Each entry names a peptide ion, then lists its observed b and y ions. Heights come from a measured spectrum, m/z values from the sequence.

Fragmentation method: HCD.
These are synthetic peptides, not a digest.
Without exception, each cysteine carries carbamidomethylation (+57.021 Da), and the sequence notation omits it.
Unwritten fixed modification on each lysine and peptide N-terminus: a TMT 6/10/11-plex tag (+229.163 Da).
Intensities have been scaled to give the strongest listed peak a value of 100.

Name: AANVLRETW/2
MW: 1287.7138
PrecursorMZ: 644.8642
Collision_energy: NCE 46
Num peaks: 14
205.097 12 y1
301.207 23 b1
306.145 5 y2
372.244 25 b2
427.774 4 b6++
486.287 100 b3
492.295 1 b7++
585.356 49 b4
591.289 3 y4
698.440 12 b5
704.373 2 y5
803.441 3 y6
917.484 1 y7
988.521 2 y8

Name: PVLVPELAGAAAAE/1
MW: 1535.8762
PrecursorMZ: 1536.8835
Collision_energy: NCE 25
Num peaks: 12
426.291 8 b2
539.375 16 b3
638.444 100 b4
864.539 7 b6
899.447 25 y10
977.623 13 b7
1048.660 20 b8
1105.682 5 b9
1176.719 15 b10
1247.756 16 b11
1318.793 11 b12
1389.830 12 b13

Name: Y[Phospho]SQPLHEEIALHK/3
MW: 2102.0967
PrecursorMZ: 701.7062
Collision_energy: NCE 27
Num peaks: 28
257.171 7 y2++
313.713 3 y3++
349.232 6 y4++
376.276 40 y1
405.774 8 y5++
470.295 6 y6++
473.200 2 b1
513.335 81 y2
518.247 28 b6++
534.816 10 y7++
582.768 39 b7++
603.346 24 y8++
626.419 37 y3
647.289 90 b8++
688.290 15 b3
697.456 44 y4
703.831 76 b9++
708.414 12 y10++
739.350 100 b10++
795.892 38 b11++
810.540 12 y5
815.959 1 y12++
864.421 11 b12++
898.427 14 b5
939.582 8 y6
1035.486 3 b6
1068.625 7 y7
1205.684 2 y8

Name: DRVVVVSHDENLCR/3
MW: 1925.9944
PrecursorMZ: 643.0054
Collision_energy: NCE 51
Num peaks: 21
175.119 100 y1
251.153 84 b2++
300.687 13 b3++
335.150 13 y2
345.197 43 b1
350.221 26 b4++
399.755 15 b5++
448.234 7 y3
449.290 16 b6++
472.206 7 y7++
492.806 21 b7++
501.298 22 b2
562.277 21 y4
600.367 11 b3
618.849 7 b9++
691.319 33 y5
699.435 15 b4
798.503 16 b5
806.346 16 y6
897.572 5 b6
984.604 6 b7

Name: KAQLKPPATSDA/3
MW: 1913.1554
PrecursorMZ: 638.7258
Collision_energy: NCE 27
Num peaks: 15
205.082 5 y2
292.114 2 y3
294.218 5 b1++
329.736 4 b2++
393.162 2 y4
393.766 12 b3++
450.308 7 b4++
561.251 2 y6
628.937 100 b5++
658.304 49 y7
761.508 5 b8++
786.524 1 b3
812.032 4 b9++
855.548 1 b10++
1015.562 2 y8

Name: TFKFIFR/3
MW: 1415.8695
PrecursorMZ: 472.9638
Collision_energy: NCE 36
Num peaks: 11
175.119 83 y1
322.187 8 y2
331.218 11 b1
418.276 56 b3++
435.271 4 y3
470.303 6 y5++
491.810 100 b4++
543.837 21 y6++
548.352 67 b5++
582.340 9 y4
621.886 40 b6++

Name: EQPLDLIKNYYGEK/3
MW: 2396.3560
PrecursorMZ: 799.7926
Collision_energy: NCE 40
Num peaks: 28
359.213 100 b1
376.276 43 y1
487.271 94 b2
505.318 11 y2
562.340 50 y3
584.324 10 b3
680.387 15 y7++
697.408 13 b4
698.434 19 b8++
725.403 44 y4
736.929 7 y8++
755.456 18 b9++
793.471 23 y9++
812.435 100 b5
836.987 8 b10++
850.985 5 y10++
888.466 26 y5
907.527 4 y11++
918.519 3 b11++
925.519 31 b6
947.030 3 b12++
956.053 23 y12++
1002.509 35 y6
1020.083 2 y13++
1038.603 18 b7
1359.767 10 y7
1472.851 3 y8
1700.962 1 y10